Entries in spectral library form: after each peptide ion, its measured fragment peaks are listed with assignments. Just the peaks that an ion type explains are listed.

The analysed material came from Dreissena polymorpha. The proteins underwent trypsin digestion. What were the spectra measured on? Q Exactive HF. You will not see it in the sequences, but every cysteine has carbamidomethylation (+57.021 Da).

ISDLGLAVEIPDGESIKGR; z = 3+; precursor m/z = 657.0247
143.118 145 internal-LG-CO
171.113 215 internal-LG
173.128 104 a2
175.119 63 y1
183.112 61 b2-H2O
185.092 14 internal-PD-CO
185.128 42 internal-LA
201.123 608 b2
203.066 16 internal-SD
213.086 35 internal-PD
215.139 67 internal-EI-CO
229.118 247 internal-DL
232.141 58 y2
242.150 131 internal-GLA
243.133 14 internal-EI
270.108 38 internal-PDG
284.196 73 internal-LGL
286.139 95 internal-DLG
298.139 149 b3-H2O
300.155 200 internal-AVE
316.150 216 b3
341.219 39 internal-GLAV
342.205 17 internal-VEI
355.236 30 internal-LGLA
360.234 52 y3
373.172 97 internal-SDLG
373.711 48 y7(2+)
399.149 16 internal-PDGE
399.224 38 internal-DLGL
413.239 46 internal-LAVE
422.708 14 y8-NH3(2+)
458.261 49 a5
468.246 50 b5-H2O
470.743 32 y9-H2O(2+)
479.751 308 y9(2+)
486.256 81 b5
536.296 47 y10(2+)
560.353 90 y5
689.392 14 y6
729.384 13 y7-NH3
746.415 319 y7
844.412 45 y8-NH3
861.444 108 y8
940.477 40 y9-H2O
941.462 55 y9-NH3
958.495 999 y9
1071.580 117 y10
1182.603 36 y11-H2O
1200.621 179 y11
1299.689 67 y12
1370.722 73 y13
Reliability: confident

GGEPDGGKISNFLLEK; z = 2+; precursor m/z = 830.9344
115.050 54 b2
120.081 244 Imm-F
129.102 999 y1-H2O
130.086 228 y1-NH3
147.113 512 y1
216.098 153 a3
244.093 132 b3
258.146 377 y2-H2O
270.108 55 internal-PDG
276.154 341 y2
327.128 60 internal-PDGG
389.239 337 y3
455.223 255 internal-PDGGK
502.318 70 y4
568.305 67 internal-PDGGKI
603.345 178 y11(2+)
700.877 77 y13-NH3(2+)
709.388 543 y13(2+)
811.402 66 b9
822.420 70 prec-NH3(2+)
850.469 332 y7
963.551 296 y8
1148.665 68 y10
1159.544 153 b12
1205.693 154 y11
1272.623 180 b13
1320.702 81 y12
1385.710 57 b14
1417.763 129 y13
Reliability: confident

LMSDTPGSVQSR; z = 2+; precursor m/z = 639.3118
104.053 62 Imm-M
175.070 11 internal-SD-CO
175.119 52 y1
191.085 16 internal-MS-CO
203.066 44 internal-SD
217.137 591 a2
219.079 52 internal-MS
245.132 188 b2
262.152 36 y2
286.103 75 internal-SDT-H2O
304.114 133 internal-SDT
332.163 43 b3
334.107 32 internal-MSD
365.696 138 y7(2+)
373.179 12 y3-NH3
390.209 57 y3
407.215 45 y8-H2O(2+)
416.219 15 y8(2+)
429.177 12 b4-H2O
435.154 46 internal-MSDT
447.190 18 b4
464.725 13 y9-H2O(2+)
469.238 14 internal-PGSVQ
489.277 40 y4
530.224 16 b5-H2O
576.309 47 y5
633.330 90 y6
712.373 33 y7-H2O
713.352 38 y7-NH3
730.384 999 y7
813.419 13 y8-H2O
814.410 11 y8-NH3
831.431 338 y8
946.459 102 y9
1015.483 64 y10-H2O
1033.490 553 y10
1164.530 36 y11
Reliability: confident